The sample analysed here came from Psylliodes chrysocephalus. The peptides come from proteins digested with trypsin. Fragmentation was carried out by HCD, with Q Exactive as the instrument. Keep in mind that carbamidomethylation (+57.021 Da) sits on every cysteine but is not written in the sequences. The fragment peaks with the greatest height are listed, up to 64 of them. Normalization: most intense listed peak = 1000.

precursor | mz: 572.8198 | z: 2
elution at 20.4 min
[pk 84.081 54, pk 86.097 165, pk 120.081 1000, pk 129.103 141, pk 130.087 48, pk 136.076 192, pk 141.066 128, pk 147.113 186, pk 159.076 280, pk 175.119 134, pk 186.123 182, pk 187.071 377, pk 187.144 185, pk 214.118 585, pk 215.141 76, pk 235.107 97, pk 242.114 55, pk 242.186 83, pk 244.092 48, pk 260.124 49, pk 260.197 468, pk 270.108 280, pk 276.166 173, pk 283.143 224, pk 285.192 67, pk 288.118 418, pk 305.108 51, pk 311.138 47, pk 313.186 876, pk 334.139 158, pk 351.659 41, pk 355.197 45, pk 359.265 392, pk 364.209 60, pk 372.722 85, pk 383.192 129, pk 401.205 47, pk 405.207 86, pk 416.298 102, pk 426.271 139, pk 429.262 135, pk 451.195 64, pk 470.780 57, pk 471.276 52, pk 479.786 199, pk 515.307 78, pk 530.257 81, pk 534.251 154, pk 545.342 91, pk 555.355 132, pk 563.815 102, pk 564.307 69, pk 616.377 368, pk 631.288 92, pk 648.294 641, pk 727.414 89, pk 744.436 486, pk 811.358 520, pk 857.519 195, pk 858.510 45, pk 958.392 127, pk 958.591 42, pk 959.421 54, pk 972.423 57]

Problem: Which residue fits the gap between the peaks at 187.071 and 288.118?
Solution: The gap amounts to 101.047; the matching residue is threonine (T) at residue mass 101.048.

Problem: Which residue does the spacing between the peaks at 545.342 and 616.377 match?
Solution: A gap of 71.035 fits alanine (A), residue mass 71.037.

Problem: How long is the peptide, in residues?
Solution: 10 residues.

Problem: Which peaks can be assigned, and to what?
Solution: 147.113 y1 | 416.298 y3 | 545.342 y4 | 616.377 y5 | 744.436 y6 | 372.722 y6 2+ | 857.519 y7 | 429.262 y7 2+ | 479.786 y8 2+ | 515.307 y9 2+ | 187.071 b2 | 288.118 b3 | 401.205 b4 | 129.103 y1-H2O | 130.087 y1-NH3 | 727.414 y6-NH3 | 364.209 y6-NH3 2+ | 470.780 y8-H2O 2+ | 471.276 y8-NH3 2+ | 270.108 b3-H2O | 383.192 b4-H2O | 159.076 a2 | 260.124 a3 | 563.815 parent-H2O 2+ | 564.307 parent-NH3 2+ | 313.186 internal LQA | 84.081 immonium K-NH3 | 86.097 immonium L/I

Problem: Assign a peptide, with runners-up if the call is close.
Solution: DATLQAELRK (firm)
Looks chimeric with: ADFYNEETR (2+, m/z 572.75): 175.119 y1 | 276.166 y2 | 334.139 b3 | 405.207 y3 | 534.251 y4 | 648.294 y5 | 811.358 y6